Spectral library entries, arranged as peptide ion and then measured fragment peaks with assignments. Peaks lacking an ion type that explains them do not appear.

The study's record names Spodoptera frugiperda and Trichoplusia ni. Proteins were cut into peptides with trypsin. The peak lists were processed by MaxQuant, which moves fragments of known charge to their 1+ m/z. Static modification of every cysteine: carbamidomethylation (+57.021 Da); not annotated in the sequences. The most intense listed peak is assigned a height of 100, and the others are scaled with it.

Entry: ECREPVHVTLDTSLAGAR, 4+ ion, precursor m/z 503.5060
[374.21,100] "y(4)";
[1336.63,65] "b(11)";
[303.18,47] "y(3)";
[908.40,44] "b(7)";
[1506.70,43] "b(13)-18";
[1419.67,42] "b(12)-18";
[1108.52,33] "b(9)";
[1007.47,33] "b(8)";
[487.30,30] "y(5)";
[1090.51,22] "b(9)-18";
[771.34,21] "b(6)";
[1203.59,18] "b(10)-18";
[1524.71,17] "b(13)";
[1221.61,14] "b(10)";
[1437.68,14] "b(12)";
[175.12,13] "y(1)";
[574.33,10] "y(6)";
[1318.63,9] "b(11)-18";
[880.41,7] "a(7)";
[357.19,6] "y(4)-17";
[286.15,5] "y(3)-17";
[158.09,4] "y(1)-17";
[979.48,4] "a(8)";
[187.61,4] "y(4)^2";
[575.23,3] "b(4)";
[229.13,3] "y(2)-17";
[244.15,3] "y(5)^2"
Match confidence: very high, 99%